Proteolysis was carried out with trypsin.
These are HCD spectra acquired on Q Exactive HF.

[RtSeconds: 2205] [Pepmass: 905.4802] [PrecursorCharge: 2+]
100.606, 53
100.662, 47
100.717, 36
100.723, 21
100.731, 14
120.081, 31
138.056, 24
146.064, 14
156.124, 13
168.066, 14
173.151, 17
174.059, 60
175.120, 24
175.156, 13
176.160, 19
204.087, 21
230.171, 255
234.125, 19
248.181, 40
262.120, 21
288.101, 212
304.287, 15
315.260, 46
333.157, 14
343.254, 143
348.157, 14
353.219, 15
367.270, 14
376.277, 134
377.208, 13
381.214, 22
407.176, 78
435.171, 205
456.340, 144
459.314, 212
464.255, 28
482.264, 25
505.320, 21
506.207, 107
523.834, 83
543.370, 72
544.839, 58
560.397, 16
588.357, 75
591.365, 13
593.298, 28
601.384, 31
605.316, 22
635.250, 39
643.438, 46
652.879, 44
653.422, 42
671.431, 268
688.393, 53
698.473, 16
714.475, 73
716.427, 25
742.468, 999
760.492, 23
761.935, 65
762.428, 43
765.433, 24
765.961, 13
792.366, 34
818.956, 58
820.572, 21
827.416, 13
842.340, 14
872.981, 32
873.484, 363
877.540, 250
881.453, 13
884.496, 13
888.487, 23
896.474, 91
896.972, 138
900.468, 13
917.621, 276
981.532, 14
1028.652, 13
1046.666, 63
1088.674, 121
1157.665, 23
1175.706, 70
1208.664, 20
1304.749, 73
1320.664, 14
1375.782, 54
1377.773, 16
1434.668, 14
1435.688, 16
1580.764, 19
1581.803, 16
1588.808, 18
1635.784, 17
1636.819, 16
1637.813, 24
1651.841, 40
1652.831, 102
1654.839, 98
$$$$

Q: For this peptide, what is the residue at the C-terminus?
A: Lysine (K)

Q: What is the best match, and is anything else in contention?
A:
#1 [Acetyl]-MNFAEEEPSK[TMT6plex]K[TMT6plex], 0.99

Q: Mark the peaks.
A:
  120.081 imm F
  146.064 a1
  174.059 b1
  230.171 cleaved tag
  288.101 b2
  333.157 int NFA
  348.157 int FAE
  376.277 y1
  407.176 a3
  435.171 b3
  506.207 b4
  523.834 y5^2
  588.357 y6^2
  635.250 b5
  652.879 y7^2
  688.393 y8^2
  761.935 y9^2
  818.956 y10^2
  820.572 y3
  896.474 precursor-18^2
  896.972 precursor-17^2
  917.621 y4
  1028.652 y5-18
  1046.666 y5
  1175.706 y6
  1304.749 y7
  1375.782 y8
  1434.668 b10